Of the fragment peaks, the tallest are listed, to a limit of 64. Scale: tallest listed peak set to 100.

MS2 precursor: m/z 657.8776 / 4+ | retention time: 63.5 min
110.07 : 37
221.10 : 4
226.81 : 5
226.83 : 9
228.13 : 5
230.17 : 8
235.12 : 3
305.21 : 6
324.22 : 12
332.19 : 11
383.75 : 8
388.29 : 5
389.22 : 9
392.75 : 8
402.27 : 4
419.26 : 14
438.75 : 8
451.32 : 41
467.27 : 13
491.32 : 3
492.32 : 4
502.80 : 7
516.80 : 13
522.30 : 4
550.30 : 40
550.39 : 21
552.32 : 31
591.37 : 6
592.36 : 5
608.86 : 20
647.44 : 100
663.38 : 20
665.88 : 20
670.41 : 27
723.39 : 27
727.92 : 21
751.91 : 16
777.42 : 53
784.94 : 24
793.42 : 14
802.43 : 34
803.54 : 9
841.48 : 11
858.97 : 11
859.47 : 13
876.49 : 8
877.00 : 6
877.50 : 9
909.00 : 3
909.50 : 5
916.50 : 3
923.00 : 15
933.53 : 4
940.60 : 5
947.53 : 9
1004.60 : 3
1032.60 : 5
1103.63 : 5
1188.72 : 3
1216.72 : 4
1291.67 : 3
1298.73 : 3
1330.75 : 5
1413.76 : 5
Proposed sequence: (+304.21)-RNMINVALNN(+0.98)GTLQHPVK(+304.21)
Certainty: 0.99
Molecular formula: C102[13C]14H196N30[15N]4O32S
Mass error: -0.5 ppm
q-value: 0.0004
Measured neutral mass: 2627.481 Da
Assigned peaks:
110.07 : 37 <H immonium>
221.10 : 4 <unknown>
226.81 : 5 <unknown>
226.83 : 9 <unknown>
228.13 : 5 <internal IN>
230.17 : 8 <unknown>
235.12 : 3 <internal HP>
305.21 : 6 <intact tag>
324.22 : 12 <y3^2+>
332.19 : 11 <unknown>
383.75 : 8 <unknown>
388.29 : 5 <unknown>
389.22 : 9 <unknown>
392.75 : 8 <y4^2+>
402.27 : 4 <unknown>
419.26 : 14 <unknown>
438.75 : 8 <unknown>
451.32 : 41 <y1>
467.27 : 13 <b5^2+>
491.32 : 3 <unknown>
492.32 : 4 <unknown>
502.80 : 7 <unknown>
516.80 : 13 <b6^2+>
522.30 : 4 <unknown>
550.30 : 40 <unknown>
550.39 : 21 <y2>
552.32 : 31 <b7^2+>
591.37 : 6 <unknown>
592.36 : 5 <y8^2+>
608.86 : 20 <b8^2+>
647.44 : 100 <y3>
663.38 : 20 <unknown>
665.88 : 20 <b9^2+>
670.41 : 27 <unknown>
723.39 : 27 <b10^2+>
727.92 : 21 <unknown>
751.91 : 16 <b11^2+>
777.42 : 53 <unknown>
784.94 : 24 <unknown>
793.42 : 14 <b12-H2O^2+>
802.43 : 34 <b12^2+>
803.54 : 9 <unknown>
841.48 : 11 <unknown>
858.97 : 11 <b13^2+>
859.47 : 13 <b13^2+ isotope>
876.49 : 8 <unknown>
877.00 : 6 <unknown>
877.50 : 9 <unknown>
909.00 : 3 <unknown>
909.50 : 5 <unknown>
916.50 : 3 <b5-NH3>
923.00 : 15 <b14^2+>
933.53 : 4 <b5>
940.60 : 5 <unknown>
947.53 : 9 <unknown>
1004.60 : 3 <a6>
1032.60 : 5 <b6>
1103.63 : 5 <b7>
1188.72 : 3 <a8>
1216.72 : 4 <b8>
1291.67 : 3 <unknown>
1298.73 : 3 <y9>
1330.75 : 5 <b9>
1413.76 : 5 <unknown>

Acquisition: Cleaved with trypsin. Measurements were performed with Orbitrap Fusion Lumos as the instrument.